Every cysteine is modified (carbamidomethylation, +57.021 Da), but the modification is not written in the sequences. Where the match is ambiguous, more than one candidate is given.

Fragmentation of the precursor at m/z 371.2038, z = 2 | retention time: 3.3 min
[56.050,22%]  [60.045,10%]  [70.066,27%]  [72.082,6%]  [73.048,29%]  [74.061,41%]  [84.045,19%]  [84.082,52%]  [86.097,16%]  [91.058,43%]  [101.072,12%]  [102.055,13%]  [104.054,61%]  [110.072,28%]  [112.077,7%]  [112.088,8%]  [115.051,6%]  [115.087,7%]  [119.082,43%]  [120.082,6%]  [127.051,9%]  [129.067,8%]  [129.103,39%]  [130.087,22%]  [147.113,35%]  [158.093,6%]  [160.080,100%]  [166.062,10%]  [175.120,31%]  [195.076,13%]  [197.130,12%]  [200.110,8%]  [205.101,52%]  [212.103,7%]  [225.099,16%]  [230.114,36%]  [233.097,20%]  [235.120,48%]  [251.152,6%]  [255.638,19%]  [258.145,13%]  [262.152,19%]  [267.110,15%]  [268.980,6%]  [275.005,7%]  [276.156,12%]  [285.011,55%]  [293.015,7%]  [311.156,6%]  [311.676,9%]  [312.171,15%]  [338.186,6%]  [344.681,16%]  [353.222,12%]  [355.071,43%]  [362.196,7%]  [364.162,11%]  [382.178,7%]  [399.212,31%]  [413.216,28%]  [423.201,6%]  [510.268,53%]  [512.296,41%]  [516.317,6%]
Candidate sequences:
1) TGALHSR [80%]
Neutral mass: 740.393 Da
Assignments:
175.120: y1
262.152: y2
399.212: y3
512.296: y4
230.114: b3
158.093: y1-NH3
311.676: y6-H2O 2+
312.171: y6-NH3 2+
212.103: b3-H2O
74.061: a1
362.196: p-H2O 2+
338.186: int(LHS)
60.045: immonium S
86.097: immonium L/I
110.072: immonium H
112.088: immonium R-NH3

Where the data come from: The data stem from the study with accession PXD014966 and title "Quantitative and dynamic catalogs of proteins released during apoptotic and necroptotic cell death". Sample: Homo sapiens. The sample: time: 1 h; method: label-free. Enzyme: trypsin. Method used for fragmentation: HCD.